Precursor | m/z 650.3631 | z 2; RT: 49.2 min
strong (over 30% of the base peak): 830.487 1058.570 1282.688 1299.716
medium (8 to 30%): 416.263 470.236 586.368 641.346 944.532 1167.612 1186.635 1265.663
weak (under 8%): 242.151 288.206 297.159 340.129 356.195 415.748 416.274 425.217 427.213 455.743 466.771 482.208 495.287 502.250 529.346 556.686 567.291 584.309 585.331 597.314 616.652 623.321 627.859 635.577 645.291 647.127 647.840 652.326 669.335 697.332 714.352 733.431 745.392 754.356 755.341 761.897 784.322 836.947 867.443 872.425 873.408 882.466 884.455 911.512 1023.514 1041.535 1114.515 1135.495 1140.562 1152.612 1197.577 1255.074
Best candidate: IQNNPFGIQIR 99%
Mods: none; Elemental formula: C58H94N18O16; Theoretical neutral mass: 1298.7095 Da; Share of listed intensity explained: 66%; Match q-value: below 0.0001; Protein's organism: Bos taurus; Precursor neutral mass: 1298.712 Da; Residues the ladder does not order: I10-R11
Ion assignments: 242.15 -> b2+ | 288.21 -> y2+ | 356.20 -> b3+ | 415.75 -> y7++ | 416.26 -> y3+ | 470.24 -> b4+ | 529.35 -> y4+ | 567.29 -> b5+ | 586.37 -> y5+ | 641.35 -> prec-H2O++ | 697.33 -> b6-NH3+ | 714.35 -> b6+ | 733.43 -> y6+ | 754.36 -> b7-NH3+ | 830.49 -> y7+ | 867.44 -> b8-NH3+ | 884.46 -> b8+ | 944.53 -> y8+ | 1041.54 -> y9-NH3+ | 1058.57 -> y9+ | 1186.64 -> y10+ | 1299.72 -> prec+

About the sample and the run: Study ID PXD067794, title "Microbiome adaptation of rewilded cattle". The specimen is from Bos taurus. The study examines the gut microbiome of a herd of rewilded cattle foraging on forest plants, grasses and seaweeds, using metagenomics, metaproteomics and plant DNA sequencing. Faecal samples from one collection period were analysed by metaproteomics to see which forages are digested and how microbial functions look. The sample: material: feces; setting: rewilded free-ranging herd, forest and coastal foraging; extract: microbial cell protein, in-gel tryptic digest. The digesting enzyme was trypsin. Mass spectrometer used: timsTOF Pro.